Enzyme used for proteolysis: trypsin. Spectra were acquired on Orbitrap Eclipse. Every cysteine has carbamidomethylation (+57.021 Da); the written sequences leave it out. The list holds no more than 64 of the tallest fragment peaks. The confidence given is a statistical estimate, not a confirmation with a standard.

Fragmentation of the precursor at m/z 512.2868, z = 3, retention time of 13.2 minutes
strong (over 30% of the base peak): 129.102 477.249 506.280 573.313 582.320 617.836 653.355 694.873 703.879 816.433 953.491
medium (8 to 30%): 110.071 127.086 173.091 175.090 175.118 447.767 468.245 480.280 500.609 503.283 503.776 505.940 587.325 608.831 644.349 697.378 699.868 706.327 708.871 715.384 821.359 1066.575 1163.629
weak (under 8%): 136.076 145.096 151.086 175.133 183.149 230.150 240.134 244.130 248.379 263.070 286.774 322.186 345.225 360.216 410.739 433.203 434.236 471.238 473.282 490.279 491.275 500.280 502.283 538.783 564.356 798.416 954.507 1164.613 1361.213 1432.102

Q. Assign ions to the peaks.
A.
175.118,y1 +R
345.225,y3 +AV
473.282,y4 +Q
587.325,y5 +N
715.384,y6 +Q
816.433,y7 +T
953.491,y8 +H
477.249,y8^2
1066.575,y9 +I
1163.629,y10 +P
582.320,y10^2
617.836,y11^2 +A
653.355,y12^2 +A
703.879,y13^2 +T
230.150,b2 +KT
360.216,b7^2
410.739,b8^2 +T
798.416,y7-H2O
468.245,y8-H2O^2
573.313,y10-H2O^2
608.831,y11-H2O^2
644.349,y12-H2O^2
694.873,y13-H2O^2
564.356,b6-H2O
506.280,precursor-H2O^3
145.096,int(TA-CO)
173.091,int(TA)
240.134,int(AAP)
244.130,int(TAA)
110.071,H immonium

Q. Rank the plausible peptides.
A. KTAAPIHTQNQAVR - firm, 99%

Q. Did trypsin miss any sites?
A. Yes; the enzyme missed 1, after K1.